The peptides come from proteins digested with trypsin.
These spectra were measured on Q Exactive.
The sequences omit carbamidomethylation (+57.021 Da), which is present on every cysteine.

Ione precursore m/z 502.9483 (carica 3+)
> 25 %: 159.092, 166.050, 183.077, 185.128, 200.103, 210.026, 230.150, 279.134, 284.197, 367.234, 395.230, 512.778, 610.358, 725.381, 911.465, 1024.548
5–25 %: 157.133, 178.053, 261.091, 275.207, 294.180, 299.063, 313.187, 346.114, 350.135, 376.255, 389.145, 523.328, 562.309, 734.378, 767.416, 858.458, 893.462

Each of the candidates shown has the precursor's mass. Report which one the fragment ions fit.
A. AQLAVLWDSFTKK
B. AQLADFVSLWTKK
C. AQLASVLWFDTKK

Select A (AQLAVLWDSFTKK). The b and y ion matches total 11 for A, 5 for B and 5 for C.

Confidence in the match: near certain
Assigned peaks: {"y2": 275.207, "y3": 376.255, "y4": 523.328, "y5": 610.358, "y6": 725.381, "y7": 911.465, "y8": 1024.548, "y8^2": 512.778, "y9^2": 562.309, "b2": 200.103, "b3": 313.187, "y7-H2O": 893.462, "b2-NH3": 183.077, "int LA-CO": 157.133, "int LA": 185.128, "int TK": 230.150, "int LAV": 284.197, "int DSF": 350.135, "int WDS": 389.145, "imm W": 159.092}